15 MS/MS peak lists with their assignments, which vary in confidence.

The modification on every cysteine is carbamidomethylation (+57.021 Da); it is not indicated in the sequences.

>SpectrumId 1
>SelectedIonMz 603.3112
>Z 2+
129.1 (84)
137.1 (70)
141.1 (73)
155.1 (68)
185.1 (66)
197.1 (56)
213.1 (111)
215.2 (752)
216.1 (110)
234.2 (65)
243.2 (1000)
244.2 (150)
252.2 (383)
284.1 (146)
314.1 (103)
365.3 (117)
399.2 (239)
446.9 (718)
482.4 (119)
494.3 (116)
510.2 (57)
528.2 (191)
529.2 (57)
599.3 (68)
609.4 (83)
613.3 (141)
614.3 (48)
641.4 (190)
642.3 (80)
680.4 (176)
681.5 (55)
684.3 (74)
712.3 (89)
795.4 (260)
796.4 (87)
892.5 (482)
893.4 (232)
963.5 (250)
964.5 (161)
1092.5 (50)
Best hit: LEAPDADELPK(+8.01)
Est. probability: 0.99
Backbone bonds with an ion: 10 of 10
What each peak is:
y1-H2O+: 137.1
y1+: 155.1
a2+: 215.2
y2-H2O+: 234.2
b2+: 243.2
y2+: 252.2
b3+: 314.1
y3+: 365.3
y8++: 446.9
y9++: 482.4
y4+: 494.3
y5+: 609.4
y6+: 680.4
y6+ isotope: 681.5
a7+: 684.3
b7+: 712.3
y7+: 795.4
y7+ isotope: 796.4
y8+: 892.5
y8+ isotope: 893.4
y9+: 963.5
y9+ isotope: 964.5
y10+: 1092.5

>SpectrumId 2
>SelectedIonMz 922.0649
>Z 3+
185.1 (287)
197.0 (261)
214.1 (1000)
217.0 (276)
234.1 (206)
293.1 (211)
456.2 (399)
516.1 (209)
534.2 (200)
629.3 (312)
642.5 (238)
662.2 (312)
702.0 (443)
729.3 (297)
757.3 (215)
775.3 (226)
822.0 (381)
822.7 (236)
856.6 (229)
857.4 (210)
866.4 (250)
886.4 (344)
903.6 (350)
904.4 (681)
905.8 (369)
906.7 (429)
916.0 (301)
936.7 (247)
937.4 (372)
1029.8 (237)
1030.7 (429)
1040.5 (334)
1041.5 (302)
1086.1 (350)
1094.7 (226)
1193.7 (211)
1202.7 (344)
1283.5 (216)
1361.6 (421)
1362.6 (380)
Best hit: VNFSEEGETEEDDQDSSHSSVTTVK(+8.01)
Est. probability: 0.99
Backbone bonds with an ion: 14 of 24
What each peak is:
b2-NH3+: 197.0
b2+: 214.1
y4+: 456.2
y12++ or y6+: 642.5
y7+: 729.3
y14++: 757.3
y15++: 822.0
y8+: 866.4
y16++: 886.4
b16++: 906.7
p-H2O+++: 916.0
y17++: 937.4
y19++: 1029.8
y10+: 1040.5
y20++: 1094.7
y22-H2O++: 1193.7
y22++: 1202.7
y12+: 1283.5

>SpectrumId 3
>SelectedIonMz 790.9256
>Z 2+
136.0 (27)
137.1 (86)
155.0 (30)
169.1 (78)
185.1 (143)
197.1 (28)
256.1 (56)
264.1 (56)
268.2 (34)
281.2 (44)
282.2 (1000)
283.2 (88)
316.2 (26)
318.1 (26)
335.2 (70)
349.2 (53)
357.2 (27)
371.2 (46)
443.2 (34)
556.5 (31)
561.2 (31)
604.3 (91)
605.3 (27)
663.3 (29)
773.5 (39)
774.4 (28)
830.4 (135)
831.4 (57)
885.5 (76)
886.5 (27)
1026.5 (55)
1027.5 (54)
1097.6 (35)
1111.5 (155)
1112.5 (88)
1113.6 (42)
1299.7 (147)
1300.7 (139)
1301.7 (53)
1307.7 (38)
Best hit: not identified

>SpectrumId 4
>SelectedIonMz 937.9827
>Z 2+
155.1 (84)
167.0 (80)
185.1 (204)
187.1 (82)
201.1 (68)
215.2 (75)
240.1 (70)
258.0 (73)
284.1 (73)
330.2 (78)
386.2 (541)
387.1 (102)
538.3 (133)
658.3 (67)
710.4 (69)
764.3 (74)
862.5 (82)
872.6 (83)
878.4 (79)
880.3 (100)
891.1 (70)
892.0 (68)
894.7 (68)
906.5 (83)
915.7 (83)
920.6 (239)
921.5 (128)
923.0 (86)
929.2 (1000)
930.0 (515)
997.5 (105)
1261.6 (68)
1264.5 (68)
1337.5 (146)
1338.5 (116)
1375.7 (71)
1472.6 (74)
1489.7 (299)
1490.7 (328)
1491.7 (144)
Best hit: no confident match

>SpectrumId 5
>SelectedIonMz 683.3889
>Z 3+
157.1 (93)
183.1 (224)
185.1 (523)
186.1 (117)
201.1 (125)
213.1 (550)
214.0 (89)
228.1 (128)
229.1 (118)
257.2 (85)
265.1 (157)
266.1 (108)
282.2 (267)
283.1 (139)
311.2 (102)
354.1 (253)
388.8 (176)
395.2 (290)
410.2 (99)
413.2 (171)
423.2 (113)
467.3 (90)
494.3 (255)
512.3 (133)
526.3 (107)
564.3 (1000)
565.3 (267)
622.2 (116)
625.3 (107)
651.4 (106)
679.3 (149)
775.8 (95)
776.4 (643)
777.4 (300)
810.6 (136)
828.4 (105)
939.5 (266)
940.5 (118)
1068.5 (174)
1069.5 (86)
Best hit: VLVTVIQGAVEYPDPIAQK(+8.01)
Est. probability: 0.99
Backbone bonds with an ion: 12 of 18
What each peak is:
a2+: 185.1
b2+: 213.1
y3+: 354.1
y7++: 388.8
b4-H2O+: 395.2
b4+: 413.2
y4+: 467.3
b5-H2O+: 494.3
b5+: 512.3
y5+: 564.3
y5+ isotope: 565.3
b6+: 625.3
y6+: 679.3
y7+: 776.4
y7+ isotope: 777.4
b8+: 810.6
y8+: 939.5
y8+ isotope: 940.5
y9+: 1068.5
y9+ isotope: 1069.5

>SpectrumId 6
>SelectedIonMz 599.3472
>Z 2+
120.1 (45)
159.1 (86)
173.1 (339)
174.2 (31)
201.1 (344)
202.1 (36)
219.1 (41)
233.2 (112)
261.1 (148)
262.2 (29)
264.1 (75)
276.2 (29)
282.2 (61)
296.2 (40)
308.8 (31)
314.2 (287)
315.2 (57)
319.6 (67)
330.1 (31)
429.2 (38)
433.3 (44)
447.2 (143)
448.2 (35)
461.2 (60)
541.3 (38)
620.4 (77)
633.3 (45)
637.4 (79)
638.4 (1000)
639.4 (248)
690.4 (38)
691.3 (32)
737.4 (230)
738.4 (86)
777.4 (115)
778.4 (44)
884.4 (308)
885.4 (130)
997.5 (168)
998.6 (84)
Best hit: SILFVPTSAPR(+10.01)
Est. probability: 0.99
Backbone bonds with an ion: 6 of 10
What each peak is:
imm. F: 120.1
a2+: 173.1
b2+: 201.1
y2-H2O+: 264.1
y2+: 282.2
b3-H2O+: 296.2
b3+: 314.2
y6++: 319.6
a4+: 433.3
b4+: 461.2
y5+: 541.3
y6-H2O+: 620.4
y6+: 638.4
y7+: 737.4
y7+ isotope: 738.4
y8+: 884.4
y8+ isotope: 885.4
y9+: 997.5
y9+ isotope: 998.6

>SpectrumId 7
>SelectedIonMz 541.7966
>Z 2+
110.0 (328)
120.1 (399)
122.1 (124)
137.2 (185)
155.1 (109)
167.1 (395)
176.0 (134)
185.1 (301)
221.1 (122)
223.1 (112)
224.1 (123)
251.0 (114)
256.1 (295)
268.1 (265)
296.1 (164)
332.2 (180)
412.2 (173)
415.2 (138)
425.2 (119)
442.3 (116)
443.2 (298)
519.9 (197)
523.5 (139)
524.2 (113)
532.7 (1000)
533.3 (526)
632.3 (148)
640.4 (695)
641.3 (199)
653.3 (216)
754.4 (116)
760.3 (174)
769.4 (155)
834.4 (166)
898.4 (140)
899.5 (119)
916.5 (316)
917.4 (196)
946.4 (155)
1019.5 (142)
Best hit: R(+10.01)FEPLTSGR(+10.01)
Est. probability: 0.99
Backbone bonds with an ion: 6 of 8
What each peak is:
imm. F: 120.1
y1-H2O+: 167.1
y1+: 185.1
y2-H2O+: 224.1
y4-H2O+: 412.2
a3+: 415.2
b3-H2O+: 425.2
b3+: 443.2
p-H2O++: 532.7
y6+: 640.4
y6+ isotope: 641.3
b5+: 653.3
b6+: 754.4
y7+: 769.4
b8+: 898.4
y8+: 916.5
y8+ isotope: 917.4

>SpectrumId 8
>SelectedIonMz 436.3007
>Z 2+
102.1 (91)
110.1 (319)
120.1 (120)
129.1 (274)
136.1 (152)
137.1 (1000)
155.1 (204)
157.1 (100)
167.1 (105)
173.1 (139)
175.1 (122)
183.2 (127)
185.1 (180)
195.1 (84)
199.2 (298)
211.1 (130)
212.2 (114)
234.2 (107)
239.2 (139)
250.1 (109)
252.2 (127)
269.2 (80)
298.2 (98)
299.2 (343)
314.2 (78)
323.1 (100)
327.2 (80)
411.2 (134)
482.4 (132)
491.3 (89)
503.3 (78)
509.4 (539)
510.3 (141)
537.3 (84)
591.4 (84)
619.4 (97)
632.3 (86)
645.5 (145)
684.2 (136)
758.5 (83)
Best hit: LLK(+8.01)PISGK(+8.01)
Est. probability: 0.99
Backbone bonds with an ion: 6 of 7
What each peak is:
y1-H2O+: 137.1
y1+: 155.1
y2-NH3+: 195.1
a2+: 199.2
y2+: 212.2
y3+: 299.2
y6-H2O++: 314.2
y5-H2O+: 491.3
y5+: 509.4
y5+ isotope: 510.3
y6+: 645.5
y7+: 758.5

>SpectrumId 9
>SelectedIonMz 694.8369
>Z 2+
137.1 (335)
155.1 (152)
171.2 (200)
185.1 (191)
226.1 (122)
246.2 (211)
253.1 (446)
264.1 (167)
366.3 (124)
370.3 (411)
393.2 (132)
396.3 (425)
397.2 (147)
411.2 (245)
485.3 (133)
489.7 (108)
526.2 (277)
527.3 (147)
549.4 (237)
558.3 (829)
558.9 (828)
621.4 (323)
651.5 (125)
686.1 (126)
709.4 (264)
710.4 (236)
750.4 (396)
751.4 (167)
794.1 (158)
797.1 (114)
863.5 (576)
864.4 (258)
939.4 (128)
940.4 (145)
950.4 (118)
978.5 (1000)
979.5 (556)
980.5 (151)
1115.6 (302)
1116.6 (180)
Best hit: SWHDIEK(+8.01)DNAR(+10.01)
Est. probability: 0.99
Backbone bonds with an ion: 9 of 10
What each peak is:
y1+: 185.1
a2+: 246.2
y3+: 370.3
b3-H2O+: 393.2
b3+: 411.2
y4+: 485.3
y8++: 489.7
b4+: 526.2
y9-H2O++: 549.4
y9++: 558.3
y5+: 621.4
y10++: 651.5
p-H2O++: 686.1
y6+: 750.4
y6+ isotope: 751.4
y7+: 863.5
y7+ isotope: 864.4
y8+: 978.5
y8+ isotope: 979.5
y9+: 1115.6
y9+ isotope: 1116.6

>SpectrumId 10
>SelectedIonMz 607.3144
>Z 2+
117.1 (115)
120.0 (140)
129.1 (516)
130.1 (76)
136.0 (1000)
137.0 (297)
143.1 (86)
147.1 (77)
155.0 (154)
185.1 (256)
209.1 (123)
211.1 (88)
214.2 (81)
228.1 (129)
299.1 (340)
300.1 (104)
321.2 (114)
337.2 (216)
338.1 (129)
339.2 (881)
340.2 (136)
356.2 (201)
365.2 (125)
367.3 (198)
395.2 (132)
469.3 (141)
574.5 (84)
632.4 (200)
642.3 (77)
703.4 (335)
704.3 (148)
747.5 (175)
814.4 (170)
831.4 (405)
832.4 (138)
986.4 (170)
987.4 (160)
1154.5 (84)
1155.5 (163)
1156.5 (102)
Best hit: EPGVQAYIGNR(+10.01)
Est. probability: 0.99
Backbone bonds with an ion: 8 of 10
What each peak is:
imm. Y: 136.0
y1+: 185.1
b2-H2O+: 209.1
y2+: 299.1
y3-NH3+: 339.2
y3+: 356.2
b4-H2O+: 365.2
y4+: 469.3
y5+: 632.4
y6+: 703.4
y6+ isotope: 704.3
y7-NH3+: 814.4
y7+: 831.4
y7+ isotope: 832.4
y9+: 987.4

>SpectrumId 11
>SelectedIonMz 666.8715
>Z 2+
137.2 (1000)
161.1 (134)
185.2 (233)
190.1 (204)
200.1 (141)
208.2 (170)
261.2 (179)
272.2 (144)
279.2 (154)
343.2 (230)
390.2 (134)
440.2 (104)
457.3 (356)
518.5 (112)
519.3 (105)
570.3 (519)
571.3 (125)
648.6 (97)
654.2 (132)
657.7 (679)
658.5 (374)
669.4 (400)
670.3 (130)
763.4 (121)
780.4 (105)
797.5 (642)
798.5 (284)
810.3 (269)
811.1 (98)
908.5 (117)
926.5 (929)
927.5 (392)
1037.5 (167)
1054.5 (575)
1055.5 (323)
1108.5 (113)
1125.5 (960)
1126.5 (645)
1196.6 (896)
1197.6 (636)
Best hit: K(+8.01)AAQEQVLNASR(+10.01)
Est. probability: 0.99
Backbone bonds with an ion: 11 of 11
What each peak is:
y1+: 185.2
b2-H2O+: 190.1
b2+: 208.2
b3-H2O+: 261.2
y2+: 272.2
b3+: 279.2
y3+: 343.2
b4-NH3+: 390.2
y4-NH3+: 440.2
y4+: 457.3
y5+: 570.3
y5+ isotope: 571.3
p-H2O++: 657.7
y6+: 669.4
y6+ isotope: 670.3
b7+: 763.4
y7-NH3+: 780.4
y7+: 797.5
y7+ isotope: 798.5
y8-H2O+: 908.5
y8+: 926.5
y8+ isotope: 927.5
y9-NH3+: 1037.5
y9+: 1054.5
y9+ isotope: 1055.5
y10-NH3+: 1108.5
y10+: 1125.5
y10+ isotope: 1126.5
y11+: 1196.6
y11+ isotope: 1197.6

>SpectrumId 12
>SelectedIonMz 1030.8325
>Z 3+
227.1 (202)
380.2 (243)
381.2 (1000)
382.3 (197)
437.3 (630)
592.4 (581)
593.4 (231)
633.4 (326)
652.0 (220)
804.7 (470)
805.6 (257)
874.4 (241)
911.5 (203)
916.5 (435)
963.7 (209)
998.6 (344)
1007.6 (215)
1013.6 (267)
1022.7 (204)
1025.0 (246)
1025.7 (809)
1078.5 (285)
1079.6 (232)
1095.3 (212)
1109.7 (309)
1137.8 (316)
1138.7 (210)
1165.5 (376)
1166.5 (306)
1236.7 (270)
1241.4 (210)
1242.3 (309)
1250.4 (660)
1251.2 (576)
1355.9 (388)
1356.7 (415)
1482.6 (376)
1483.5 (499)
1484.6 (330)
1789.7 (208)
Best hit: no confident match

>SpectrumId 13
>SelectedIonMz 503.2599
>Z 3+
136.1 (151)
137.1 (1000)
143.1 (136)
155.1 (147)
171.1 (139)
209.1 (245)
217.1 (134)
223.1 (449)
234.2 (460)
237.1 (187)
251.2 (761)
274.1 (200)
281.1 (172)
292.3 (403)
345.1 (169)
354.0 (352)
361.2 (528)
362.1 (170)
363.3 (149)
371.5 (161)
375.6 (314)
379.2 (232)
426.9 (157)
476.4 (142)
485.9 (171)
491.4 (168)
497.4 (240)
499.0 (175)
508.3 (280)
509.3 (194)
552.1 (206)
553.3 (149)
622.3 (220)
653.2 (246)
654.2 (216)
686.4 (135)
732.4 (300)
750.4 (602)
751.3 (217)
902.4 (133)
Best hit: HLQENK(+8.01)PTMEHK(+8.01)
Est. probability: 0.99
Backbone bonds with an ion: 9 of 11
What each peak is:
y1-H2O+: 137.1
y1+: 155.1
a2+: 223.1
b2+: 251.2
y2-H2O+: 274.1
y2+: 292.3
b3-H2O+: 361.2
b3-H2O+ isotope: 362.1
y6++: 375.6
b3+: 379.2
p-H2O+++: 497.4
b4+: 508.3
y4+: 552.1
b5+: 622.3
y5+: 653.2
y6+: 750.4
y6+ isotope: 751.3

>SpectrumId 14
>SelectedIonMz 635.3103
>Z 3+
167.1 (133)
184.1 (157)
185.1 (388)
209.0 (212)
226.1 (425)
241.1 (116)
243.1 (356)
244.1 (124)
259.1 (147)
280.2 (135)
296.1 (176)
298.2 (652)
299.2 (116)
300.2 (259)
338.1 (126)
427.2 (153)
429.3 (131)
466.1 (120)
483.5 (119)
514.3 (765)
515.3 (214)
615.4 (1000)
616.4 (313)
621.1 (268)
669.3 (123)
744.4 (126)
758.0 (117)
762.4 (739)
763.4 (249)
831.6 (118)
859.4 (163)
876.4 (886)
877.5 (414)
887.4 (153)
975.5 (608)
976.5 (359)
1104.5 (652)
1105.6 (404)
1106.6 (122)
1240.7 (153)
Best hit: NQEEYK(+8.01)EVNFTSELR(+10.01)
Est. probability: 0.99
Backbone bonds with an ion: 11 of 14
What each peak is:
y1-H2O+: 167.1
y1+: 185.1
b2-NH3+: 226.1
b2+: 243.1
y2-H2O+: 280.2
y2+: 298.2
y3+: 427.2
y4+: 514.3
y4+ isotope: 515.3
y5+: 615.4
y5+ isotope: 616.4
y10++: 621.1
y6-H2O+: 744.4
y12-H2O++: 758.0
y6+: 762.4
y6+ isotope: 763.4
y13++: 831.6
y7-NH3+: 859.4
y7+: 876.4
y7+ isotope: 877.5
y8+: 975.5
y8+ isotope: 976.5
y9+: 1104.5
y9+ isotope: 1105.6
y10+: 1240.7

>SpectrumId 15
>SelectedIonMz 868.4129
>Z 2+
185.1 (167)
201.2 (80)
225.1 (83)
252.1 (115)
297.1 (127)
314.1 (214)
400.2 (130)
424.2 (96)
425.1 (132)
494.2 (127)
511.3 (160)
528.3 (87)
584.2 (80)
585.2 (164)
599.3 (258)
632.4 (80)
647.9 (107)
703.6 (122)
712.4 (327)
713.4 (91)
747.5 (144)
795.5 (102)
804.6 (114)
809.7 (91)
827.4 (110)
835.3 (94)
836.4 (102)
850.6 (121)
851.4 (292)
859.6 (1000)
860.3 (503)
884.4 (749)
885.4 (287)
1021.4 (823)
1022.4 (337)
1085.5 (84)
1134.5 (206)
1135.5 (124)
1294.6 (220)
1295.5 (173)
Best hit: QNAQCLHGDIAQSQR(+10.01)
Est. probability: 0.99
Backbone bonds with an ion: 13 of 14
What each peak is:
y1+: 185.1
b2-H2O+: 225.1
b3-NH3+: 297.1
b3+: 314.1
y3+: 400.2
b4-H2O+: 424.2
b4-NH3+: 425.1
y9++ or y4-NH3+: 511.3
y4+: 528.3
b5-H2O+: 584.2
b5-NH3+: 585.2
y5+: 599.3
y11++: 647.9
y6+: 712.4
y6+ isotope: 713.4
y13++: 747.5
y14-H2O++: 795.5
y14++: 804.6
y7+: 827.4
b7-NH3+: 835.3
p-H2O++: 859.6
p-NH3++: 860.3
y8+: 884.4
y8+ isotope: 885.4
y9+: 1021.4
y9+ isotope: 1022.4
y10+: 1134.5
y10+ isotope: 1135.5
y11+: 1294.6
y11+ isotope: 1295.5

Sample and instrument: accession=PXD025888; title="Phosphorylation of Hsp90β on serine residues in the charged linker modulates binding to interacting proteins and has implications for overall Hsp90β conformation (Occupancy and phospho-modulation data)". The specimen is from Homo sapiens. Spectrometer: Orbitrap Fusion. Fragment masses are of low resolution, good to about 0.5 m/z.